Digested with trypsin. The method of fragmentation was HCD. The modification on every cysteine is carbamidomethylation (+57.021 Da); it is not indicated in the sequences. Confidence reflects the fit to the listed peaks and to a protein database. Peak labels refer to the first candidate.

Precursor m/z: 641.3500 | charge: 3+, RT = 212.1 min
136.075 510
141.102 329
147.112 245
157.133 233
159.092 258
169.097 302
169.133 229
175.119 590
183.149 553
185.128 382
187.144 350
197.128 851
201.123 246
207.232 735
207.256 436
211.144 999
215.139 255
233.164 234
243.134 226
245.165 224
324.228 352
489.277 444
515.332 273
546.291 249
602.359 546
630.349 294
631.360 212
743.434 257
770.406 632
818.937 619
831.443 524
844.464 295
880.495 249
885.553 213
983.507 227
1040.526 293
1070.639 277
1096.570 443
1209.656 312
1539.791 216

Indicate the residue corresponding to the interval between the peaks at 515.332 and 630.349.
The match is aspartate (D): gap 115.017, residue mass 115.027.

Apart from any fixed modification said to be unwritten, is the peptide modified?
The answer is no.

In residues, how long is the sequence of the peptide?
17 residues long.

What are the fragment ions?
197.128 b2-H2O; 770.406 y13²⁺; 818.937 y14²⁺; 175.119 y1; 187.144 a2; 630.349 y5; 1040.526 y8; 515.332 y4; 743.434 y6; 215.139 b2; 880.495 y7; 546.291 y14³⁺; 1539.791 y13

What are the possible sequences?
LTAPPAAFLCHLDNLLR [99%]